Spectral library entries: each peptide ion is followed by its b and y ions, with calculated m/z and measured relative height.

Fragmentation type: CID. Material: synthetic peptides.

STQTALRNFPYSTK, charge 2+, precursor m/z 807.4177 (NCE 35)
[248.160,3] "y(2)"
[317.146,3] "b(3)"
[335.193,16] "y(3)"
[418.193,4] "b(4)"
[428.714,1] "y(7)++"
[489.230,3] "b(5)"
[498.256,4] "y(4)"
[510.267,2] "b(9)++"
[558.793,3] "b(10)++"
[563.306,2] "y(9)++"
[595.309,68] "y(5)"
[598.825,3] "y(10)++"
[602.314,3] "b(6)"
[640.325,6] "b(11)++"
[649.349,10] "y(11)++"
[683.841,3] "b(12)++"
[713.378,14] "y(12)++"
[734.365,8] "b(13)++"
[742.377,12] "y(6)"
[758.416,17] "b(7)"
[856.420,9] "y(7)"
[872.458,14] "b(8)"
[1012.521,19] "y(8)"
[1019.527,100] "b(9)"
[1116.580,5] "b(10)"
[1125.605,15] "y(9)"
[1196.642,10] "y(10)"
[1279.643,37] "b(11)"
[1297.690,11] "y(11)"
[1366.675,16] "b(12)"
[1425.749,1] "y(12)"
[1467.723,18] "b(13)"

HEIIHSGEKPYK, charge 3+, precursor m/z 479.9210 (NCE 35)
[147.113,5] "y(1)"
[204.118,2] "y(3)++"
[247.142,1] "b(4)++"
[267.109,35] "b(2)"
[268.166,4] "y(4)++"
[310.176,4] "y(2)"
[315.672,91] "b(5)++"
[332.687,1] "y(5)++"
[359.188,42] "b(6)++"
[361.198,3] "y(6)++"
[380.193,22] "b(3)"
[387.698,5] "b(7)++"
[404.714,57] "y(7)++"
[407.229,20] "y(3)"
[452.220,22] "b(8)++"
[493.277,64] "b(4)"
[516.267,14] "b(9)++"
[529.785,8] "y(9)++"
[535.324,13] "y(4)"
[564.793,5] "b(10)++"
[586.327,31] "y(10)++"
[630.336,25] "b(5)"
[646.325,100] "b(11)++"
[650.848,76] "y(11)++"
[664.366,6] "y(5)"
[717.368,2] "b(6)"
[721.388,32] "y(6)"
[774.389,3] "b(7)"
[808.420,65] "y(7)"
[903.432,6] "b(8)"
[945.479,2] "y(8)"
[1031.527,5] "b(9)"
[1058.563,1] "y(9)"

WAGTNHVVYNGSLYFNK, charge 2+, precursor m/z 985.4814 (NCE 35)
[315.145,1] "b(3)"
[408.224,11] "y(3)"
[416.193,1] "b(4)"
[433.219,1] "b(8)++"
[471.738,1] "y(8)++"
[530.236,3] "b(5)"
[553.269,1] "y(9)++"
[571.287,18] "y(4)"
[600.283,2] "b(11)++"
[602.803,1] "y(10)++"
[667.295,13] "b(6)"
[684.372,7] "y(5)"
[700.341,4] "b(13)++"
[720.867,3] "y(12)++"
[766.363,51] "b(7)"
[771.404,8] "y(6)"
[781.873,8] "b(14)++"
[828.412,26] "y(14)++"
[828.425,26] "y(7)"
[856.923,50] "y(15)++"
[865.432,49] "b(8)"
[892.442,15] "y(16)++"
[912.429,15] "b(16)++"
[942.468,37] "y(8)"
[1028.495,26] "b(9)"
[1105.531,85] "y(9)"
[1142.538,20] "b(10)"
[1199.559,8] "b(11)"
[1204.600,100] "y(10)"
[1286.591,9] "b(12)"
[1303.668,39] "y(11)"
[1399.675,35] "b(13)"
[1440.727,22] "y(12)"
[1554.770,7] "y(13)"
[1562.739,29] "b(14)"
[1655.818,1] "y(14)"
[1709.807,24] "b(15)"
[1712.839,2] "y(15)"
[1823.850,3] "b(16)"

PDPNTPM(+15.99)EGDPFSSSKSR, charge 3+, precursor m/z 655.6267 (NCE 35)
[213.087,6] "b(2)"
[239.143,1] "y(4)++"
[262.151,1] "y(2)"
[282.659,1] "y(5)++"
[310.140,1] "b(3)"
[326.175,2] "y(6)++"
[390.246,1] "y(3)"
[399.709,1] "y(7)++"
[424.183,2] "b(4)"
[448.235,43] "y(8)++"
[477.278,2] "y(4)"
[505.749,2] "y(9)++"
[525.230,6] "b(5)"
[534.259,4] "y(10)++"
[564.310,3] "y(5)"
[598.781,2] "y(11)++"
[622.283,1] "b(6)"
[651.342,3] "y(6)"
[720.825,37] "y(13)++"
[769.319,1] "b(7)"
[771.349,9] "y(14)++"
[798.410,3] "y(7)"
[828.370,5] "y(15)++"
[852.365,1] "b(16)++"
[876.896,100] "y(16)++"
[895.463,9] "y(8)"
[895.881,9] "b(17)++"
[898.361,1] "b(8)"
[934.410,3] "y(17)++"
[955.383,1] "b(9)"
[1010.490,1] "y(9)"
[1067.512,1] "y(10)"
[1070.410,10] "b(10)"
[1167.462,1] "b(11)"
[1196.554,1] "y(11)"
[1314.531,1] "b(12)"
[1343.590,1] "y(12)"
[1401.563,1] "b(13)"
[1541.690,1] "y(14)"

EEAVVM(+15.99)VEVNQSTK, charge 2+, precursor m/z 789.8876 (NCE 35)
[248.160,3] "y(2)"
[259.092,3] "b(2)"
[330.130,9] "b(3)"
[335.193,11] "y(3)"
[403.206,1] "y(7)++"
[429.198,15] "b(4)"
[463.251,12] "y(4)"
[526.258,3] "y(9)++"
[528.266,15] "b(5)"
[575.792,23] "y(10)++"
[577.294,55] "y(5)"
[625.326,12] "y(11)++"
[660.845,20] "y(12)++"
[675.302,19] "b(6)"
[676.362,34] "y(6)"
[725.366,6] "y(13)++"
[774.370,29] "b(7)"
[805.405,81] "y(7)"
[903.413,12] "b(8)"
[904.473,63] "y(8)"
[1002.481,23] "b(9)"
[1051.509,100] "y(9)"
[1116.524,9] "b(10)"
[1150.577,99] "y(10)"
[1244.583,13] "b(11)"
[1249.646,14] "y(11)"
[1320.683,6] "y(12)"
[1331.615,5] "b(12)"
[1432.662,5] "b(13)"

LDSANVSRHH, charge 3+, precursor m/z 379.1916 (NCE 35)
[147.071,1] "y(2)++"
[156.077,3] "y(1)"
[225.122,1] "y(3)++"
[229.118,13] "b(2)"
[268.638,1] "y(4)++"
[293.136,1] "y(2)"
[316.150,1] "b(3)"
[318.172,1] "y(5)++"
[375.194,1] "y(6)++"
[387.187,1] "b(4)"
[410.712,4] "y(7)++"
[422.220,1] "b(8)++"
[449.237,1] "y(3)"
[454.228,100] "y(8)++"
[490.749,3] "b(9)++"
[501.230,1] "b(5)"
[511.742,49] "y(9)++"
[536.269,1] "y(4)"
[600.299,1] "b(6)"
[635.337,1] "y(5)"
[749.380,1] "y(6)"
[820.417,1] "y(7)"
[843.432,1] "b(8)"

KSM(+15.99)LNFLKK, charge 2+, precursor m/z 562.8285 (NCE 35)
[216.134,3] "b(2)"
[268.184,1] "y(4)++"
[275.208,12] "y(2)"
[295.652,1] "b(5)++"
[325.205,1] "y(5)++"
[363.170,1] "b(3)"
[369.186,1] "b(6)++"
[381.747,1] "y(6)++"
[388.292,4] "y(3)"
[425.728,1] "b(7)++"
[455.265,58] "y(7)++"
[476.254,3] "b(4)"
[489.776,8] "b(8)++"
[498.781,100] "y(8)++"
[535.360,8] "y(4)"
[590.297,3] "b(5)"
[649.403,8] "y(5)"
[737.365,10] "b(6)"
[762.487,12] "y(6)"
[850.449,48] "b(7)"
[909.523,23] "y(7)"
[978.544,59] "b(8)"
[996.555,46] "y(8)"

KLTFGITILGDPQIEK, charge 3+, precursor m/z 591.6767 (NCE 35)
[172.121,1] "b(3)++"
[195.123,1] "y(3)++"
[242.186,2] "b(2)"
[259.153,1] "y(4)++"
[274.166,1] "b(5)++"
[276.155,2] "y(2)"
[307.679,3] "y(5)++"
[343.234,1] "b(3)"
[365.193,1] "y(6)++"
[381.231,1] "b(7)++"
[389.239,2] "y(3)"
[393.703,2] "y(7)++"
[437.773,17] "b(8)++"
[450.245,13] "y(8)++"
[490.302,1] "b(4)"
[494.315,37] "b(9)++"
[506.787,5] "y(9)++"
[517.298,1] "y(4)"
[522.826,4] "b(10)++"
[547.324,1] "b(5)"
[557.311,3] "y(10)++"
[580.340,11] "b(11)++"
[613.853,1] "y(11)++"
[614.351,10] "y(5)"
[628.866,1] "b(12)++"
[642.364,2] "y(12)++"
[660.408,3] "b(6)"
[692.895,2] "b(13)++"
[715.898,2] "y(13)++"
[729.378,14] "y(6)"
[749.437,6] "b(14)++"
[761.456,7] "b(7)"
[766.422,1] "y(14)++"
[786.399,100] "y(7)"
[813.959,11] "b(15)++"
[822.964,1] "y(15)++"
[874.540,25] "b(8)"
[899.483,13] "y(8)"
[987.624,2] "b(9)"
[1012.567,1] "y(9)"
[1044.645,1] "b(10)"
[1113.615,1] "y(10)"
[1159.672,1] "b(11)"
[1256.725,1] "b(12)"

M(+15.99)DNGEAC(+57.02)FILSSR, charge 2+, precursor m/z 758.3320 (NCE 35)
[262.151,11] "y(2)"
[263.070,7] "b(2)"
[349.183,59] "y(3)"
[377.113,13] "b(3)"
[434.134,5] "b(4)"
[462.267,100] "y(4)"
[477.247,5] "y(8)++"
[541.769,7] "y(9)++"
[563.177,21] "b(5)"
[570.279,5] "y(10)++"
[575.351,40] "y(5)"
[627.301,10] "y(11)++"
[634.214,13] "b(6)"
[722.420,49] "y(6)"
[794.244,5] "b(7)"
[882.450,61] "y(7)"
[941.313,10] "b(8)"
[953.487,83] "y(8)"
[1054.397,42] "b(9)"
[1082.530,20] "y(9)"
[1139.551,42] "y(10)"
[1167.481,46] "b(10)"
[1253.594,17] "y(11)"
[1254.513,13] "b(11)"
[1341.545,3] "b(12)"
[1368.621,4] "y(12)"

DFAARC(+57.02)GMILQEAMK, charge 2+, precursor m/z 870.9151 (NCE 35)
[263.103,1] "b(2)"
[278.153,5] "y(2)"
[334.140,3] "b(3)"
[349.190,10] "y(3)"
[405.177,1] "b(4)"
[455.189,5] "b(8)++"
[478.233,8] "y(4)"
[482.254,2] "y(8)++"
[510.764,3] "y(9)++"
[561.278,9] "b(5)"
[568.273,7] "b(10)++"
[606.292,10] "y(5)"
[632.302,4] "b(11)++"
[668.830,9] "y(11)++"
[696.824,17] "b(12)++"
[704.349,9] "y(12)++"
[719.376,16] "y(6)"
[721.309,8] "b(6)"
[732.342,10] "b(13)++"
[739.867,15] "y(13)++"
[778.330,6] "b(7)"
[797.862,15] "b(14)++"
[813.402,100] "y(14)++"
[832.460,16] "y(7)"
[909.371,11] "b(8)"
[963.500,4] "y(8)"
[1020.522,7] "y(9)"
[1022.455,29] "b(9)"
[1135.539,28] "b(10)"
[1180.552,7] "y(10)"
[1263.597,19] "b(11)"
[1336.653,2] "y(11)"
[1392.640,17] "b(12)"
[1407.691,2] "y(12)"
[1463.677,23] "b(13)"
[1478.728,2] "y(13)"
[1594.717,19] "b(14)"